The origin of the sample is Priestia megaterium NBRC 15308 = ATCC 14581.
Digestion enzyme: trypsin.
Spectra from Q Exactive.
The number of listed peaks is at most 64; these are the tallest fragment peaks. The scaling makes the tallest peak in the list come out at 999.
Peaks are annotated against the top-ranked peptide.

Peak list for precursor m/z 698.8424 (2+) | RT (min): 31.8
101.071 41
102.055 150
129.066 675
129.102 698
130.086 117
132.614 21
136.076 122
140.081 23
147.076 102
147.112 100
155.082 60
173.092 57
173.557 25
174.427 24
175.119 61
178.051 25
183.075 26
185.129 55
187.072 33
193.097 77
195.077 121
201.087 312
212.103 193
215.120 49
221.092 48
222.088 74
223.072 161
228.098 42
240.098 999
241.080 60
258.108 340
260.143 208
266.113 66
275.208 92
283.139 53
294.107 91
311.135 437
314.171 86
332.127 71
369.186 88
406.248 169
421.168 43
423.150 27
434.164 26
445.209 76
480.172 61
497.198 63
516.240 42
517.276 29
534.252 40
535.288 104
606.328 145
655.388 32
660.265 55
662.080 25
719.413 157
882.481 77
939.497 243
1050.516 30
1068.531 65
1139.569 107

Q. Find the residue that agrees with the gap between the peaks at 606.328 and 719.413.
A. Observed difference: 113.085. Matching residue: leucine or isoleucine (L/I). Residue mass: 113.084.

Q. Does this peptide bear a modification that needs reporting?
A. None.

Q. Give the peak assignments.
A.
y1 +K 147.112
y2 +K 275.208
y3 +M 406.248
y4 +E 535.288
y5 +A 606.328
y6 +L 719.413
y7 +Y 882.481
y8 +G 939.497
y9 +E 1068.531
y10 +A 1139.569
b2 +EQ 258.108
y1-H2O 129.102
y1-NH3 130.086
y4-H2O 517.276
b2-H2O 240.098
b2-NH3 241.080
b3-H2O 311.135
b5-H2O 497.198
b6-H2O 660.265
a1 102.055
internal-AE-CO 173.092
internal-AE-H2O 183.075
internal-LA 185.129
internal-EG 187.072
internal-GY-CO 193.097
internal-AE 201.087
internal-GY 221.092
internal-MK 260.143
internal-LAE 314.171
internal-AEM 332.127
internal-LAEM 445.209
imm(Q) 101.071
imm(Y) 136.076

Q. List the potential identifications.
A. EQAEGYLAEMKK, very strong

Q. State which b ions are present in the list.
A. b2.

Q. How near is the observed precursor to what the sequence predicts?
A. theoretical_mz=698.8425; error=-0.1 ppm.

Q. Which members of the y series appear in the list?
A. y1, y2, y3, y4, y5, y6, y7, y8, y9 and y10.

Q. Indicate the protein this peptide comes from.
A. assimilatory sulfite reductase (NADPH) (BG04_31, A0A0B6AJV0), residues 582 to 593.